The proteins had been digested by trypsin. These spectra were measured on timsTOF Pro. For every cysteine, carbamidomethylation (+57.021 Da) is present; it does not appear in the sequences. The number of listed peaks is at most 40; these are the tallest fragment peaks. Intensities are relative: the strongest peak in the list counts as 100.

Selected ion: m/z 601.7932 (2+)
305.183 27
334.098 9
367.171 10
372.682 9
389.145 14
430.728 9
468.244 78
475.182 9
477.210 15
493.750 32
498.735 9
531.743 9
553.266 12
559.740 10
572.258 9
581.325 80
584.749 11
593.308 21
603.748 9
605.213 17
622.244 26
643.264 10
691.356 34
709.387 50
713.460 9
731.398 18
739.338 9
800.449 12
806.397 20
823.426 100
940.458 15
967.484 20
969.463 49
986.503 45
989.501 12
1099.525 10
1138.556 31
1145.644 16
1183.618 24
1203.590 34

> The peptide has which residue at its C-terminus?
K, lysine.

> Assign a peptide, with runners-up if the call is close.
1. DTYNQIYGTK | 99%

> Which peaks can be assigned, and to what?
y7 823.43 | y5 581.33 | y4 468.24 | y6 709.39 | y8-NH3 969.46 | y8 986.50 | y8++ 493.75 | y3 305.18 | b5 622.24 | y7-NH3 806.40 | b5-NH3 605.21

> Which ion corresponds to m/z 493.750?
It is y8++ at m/z 493.750: the last 8 residues (YNQIYGTK), charge 2+.

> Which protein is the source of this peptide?
SusC-like TonB-dependent receptor (Fjoh_2020, A5FIC3), residues 509 to 518.

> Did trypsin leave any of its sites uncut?
The peptide contains none.